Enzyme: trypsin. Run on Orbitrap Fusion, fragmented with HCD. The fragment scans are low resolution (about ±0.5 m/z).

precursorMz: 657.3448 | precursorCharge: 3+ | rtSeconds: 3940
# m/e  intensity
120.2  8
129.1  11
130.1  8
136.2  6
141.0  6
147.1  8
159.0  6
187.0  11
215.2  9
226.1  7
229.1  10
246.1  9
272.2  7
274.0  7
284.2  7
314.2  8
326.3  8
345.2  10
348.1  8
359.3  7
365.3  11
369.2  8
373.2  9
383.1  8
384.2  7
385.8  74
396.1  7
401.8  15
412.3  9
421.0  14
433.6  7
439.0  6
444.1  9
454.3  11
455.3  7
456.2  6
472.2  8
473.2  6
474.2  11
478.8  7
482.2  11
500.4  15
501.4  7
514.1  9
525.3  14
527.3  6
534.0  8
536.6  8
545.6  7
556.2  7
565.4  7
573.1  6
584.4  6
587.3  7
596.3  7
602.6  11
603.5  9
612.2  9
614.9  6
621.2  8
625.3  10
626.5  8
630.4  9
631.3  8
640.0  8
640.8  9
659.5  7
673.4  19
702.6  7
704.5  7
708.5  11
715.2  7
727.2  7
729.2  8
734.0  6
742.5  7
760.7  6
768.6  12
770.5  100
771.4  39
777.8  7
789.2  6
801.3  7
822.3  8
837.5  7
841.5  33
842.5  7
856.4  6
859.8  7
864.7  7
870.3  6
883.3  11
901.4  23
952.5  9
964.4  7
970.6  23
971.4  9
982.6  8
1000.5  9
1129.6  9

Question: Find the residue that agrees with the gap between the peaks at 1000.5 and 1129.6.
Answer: The gap comes to 129.1. The residue that fits is glutamate (E), residue mass 129.0.

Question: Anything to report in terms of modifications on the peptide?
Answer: No.

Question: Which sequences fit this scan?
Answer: ELTGVQTGDVEAPAGWIVK - near certain

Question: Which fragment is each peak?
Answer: 129.1 is y1-H2O | 147.1 is y1 | 215.2 is a2 | 246.1 is y2 | 326.3 is b3-H2O | 359.3 is y3 | 373.2 is a4 | 385.8 is y7^2 | 482.2 is b5-H2O | 500.4 is b5 | 565.4 is b11^2 | 673.4 is y6 | 770.5 is y7 | 771.4 is y7 iso1 | 841.5 is y8 | 842.5 is y8 iso1 | 901.4 is b9 | 970.6 is y9 | 971.4 is y9 iso1 | 1000.5 is b10 | 1129.6 is b11